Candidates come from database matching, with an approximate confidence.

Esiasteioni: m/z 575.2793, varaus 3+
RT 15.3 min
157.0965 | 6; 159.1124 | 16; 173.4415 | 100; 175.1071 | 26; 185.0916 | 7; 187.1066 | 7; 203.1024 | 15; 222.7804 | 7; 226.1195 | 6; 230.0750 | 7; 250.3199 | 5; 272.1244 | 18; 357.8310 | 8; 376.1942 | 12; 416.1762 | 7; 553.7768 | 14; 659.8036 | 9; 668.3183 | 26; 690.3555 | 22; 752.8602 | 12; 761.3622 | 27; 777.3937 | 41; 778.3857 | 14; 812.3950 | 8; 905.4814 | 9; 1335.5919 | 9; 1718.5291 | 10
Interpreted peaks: y7 (777.3937) | y14 2+ (761.3622) | a2 (175.1071) | y12 2+ (668.3183) | y6 (690.3555) | b3-H2O (272.1244) | internal SV-CO (159.1124) | b2 (203.1024) | y10 2+ (553.7768) | y14-NH3 2+ (752.8602) | y3 (376.1942) | y12-NH3 2+ (659.8036) | y8 (905.4814) | internal SVND (416.1762) | internal SV (187.1066) | b2-H2O (185.0916)
Proposed sequence: TTSVNDSNKSSNISNR
Estimated confidence: 0.90
Other contenders: none
Mods: none
Formula: C66H114N24O30
Theoretical neutral mass: 1722.8133 Da
Explained intensity: 60%
Neutral mass: 1722.816 Da
Order not fixed by the main ion series: S3-V4, N5-D6, S7-N8, S11-I13, S14-R16

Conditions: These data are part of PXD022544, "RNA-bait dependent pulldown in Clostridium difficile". The biological source of the sample is Clostridioides difficile 630. The sample: strain: 630; material: cell lysate; extract: RNA-bait pull-down eluate (streptavidin beads). The proteins underwent trypsin digestion. Mass spectrometer Orbitrap Fusion, fragmentation HCD.